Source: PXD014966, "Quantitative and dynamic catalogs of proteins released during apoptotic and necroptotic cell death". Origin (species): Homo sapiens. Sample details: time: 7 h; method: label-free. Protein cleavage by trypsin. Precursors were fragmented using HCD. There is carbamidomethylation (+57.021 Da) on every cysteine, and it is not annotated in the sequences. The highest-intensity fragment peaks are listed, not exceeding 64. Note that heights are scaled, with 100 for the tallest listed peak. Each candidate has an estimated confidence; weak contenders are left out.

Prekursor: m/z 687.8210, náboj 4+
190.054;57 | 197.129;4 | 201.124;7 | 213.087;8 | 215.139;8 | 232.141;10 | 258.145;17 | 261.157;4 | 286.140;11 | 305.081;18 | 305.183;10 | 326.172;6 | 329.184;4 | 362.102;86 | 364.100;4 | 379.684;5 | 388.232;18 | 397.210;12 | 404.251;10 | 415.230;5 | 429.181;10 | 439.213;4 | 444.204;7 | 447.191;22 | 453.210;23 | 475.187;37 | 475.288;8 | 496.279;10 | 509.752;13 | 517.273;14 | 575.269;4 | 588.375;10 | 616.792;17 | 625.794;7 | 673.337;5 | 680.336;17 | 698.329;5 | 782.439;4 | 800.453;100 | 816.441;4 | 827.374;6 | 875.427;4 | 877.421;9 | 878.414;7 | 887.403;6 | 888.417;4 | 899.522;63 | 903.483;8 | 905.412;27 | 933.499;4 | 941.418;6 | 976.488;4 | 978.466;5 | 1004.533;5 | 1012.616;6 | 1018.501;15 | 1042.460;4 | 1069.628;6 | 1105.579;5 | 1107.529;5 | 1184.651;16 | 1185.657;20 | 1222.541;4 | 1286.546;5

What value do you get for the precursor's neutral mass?
2747.255 Da, calculated as (m/z − 1.00728) × 4.

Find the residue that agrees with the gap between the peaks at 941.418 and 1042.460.
A difference of 101.042 is observed; it matches threonine (T), residue mass 101.048.

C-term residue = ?
Residue: arginine (R).

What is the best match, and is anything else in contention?
#1 HAHLTDTEIMTLVDETNM(+15.99)YEGVGR, 99%

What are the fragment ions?
905.41,b8
453.21,b8(2+)
388.23,y4
680.34,y6
616.79,b11-H2O(2+)
1018.50,b9
517.27,y5
509.75,b9(2+)
286.14,internal-EGV
232.14,y2
877.42,a8
444.20,b8-H2O(2+)
625.79,b11(2+)
827.37,y7
941.42,y8
887.40,b8-H2O
978.47,y9-CH4SO
1286.55,y11
379.68,b7-H2O(2+)
673.34,b12-H2O(2+)
1222.54,y11-CH4SO
1042.46,y9
575.27,b10(2+)

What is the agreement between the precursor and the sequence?
The theoretical m/z is 687.8205, which gives an error of +0.7 ppm.

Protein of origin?
Prefoldin subunit 1 (PFDN1, O60925), residues 43 to 66.